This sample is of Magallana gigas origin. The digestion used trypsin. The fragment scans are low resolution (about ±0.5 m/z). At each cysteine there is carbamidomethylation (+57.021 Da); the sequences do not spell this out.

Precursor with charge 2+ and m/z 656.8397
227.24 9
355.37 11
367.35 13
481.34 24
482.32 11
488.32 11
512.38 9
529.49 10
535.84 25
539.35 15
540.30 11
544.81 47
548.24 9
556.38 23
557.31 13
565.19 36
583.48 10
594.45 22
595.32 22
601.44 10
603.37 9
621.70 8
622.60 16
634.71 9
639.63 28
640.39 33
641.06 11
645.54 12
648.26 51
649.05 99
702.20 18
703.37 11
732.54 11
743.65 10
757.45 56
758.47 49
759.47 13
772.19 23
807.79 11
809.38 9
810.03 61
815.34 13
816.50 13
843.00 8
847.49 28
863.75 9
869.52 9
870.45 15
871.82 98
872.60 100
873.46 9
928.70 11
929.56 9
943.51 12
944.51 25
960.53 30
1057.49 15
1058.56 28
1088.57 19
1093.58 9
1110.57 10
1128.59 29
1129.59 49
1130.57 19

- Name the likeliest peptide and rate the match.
  AIANWYLNYGK (prob. 99%)

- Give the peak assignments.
  y3 at 367.35, y4 at 481.34, y8++ at 529.49, b5-NH3 at 539.35, b5 at 556.38, y9++ at 565.19, y5 at 594.45, precursor-H2O++ at 648.26, y6 at 757.45, y7 at 943.51, y8 at 1057.49, y9 at 1128.59

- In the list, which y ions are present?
  y3, y4, y5, y6, y7, y8 and y9.

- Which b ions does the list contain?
  b5.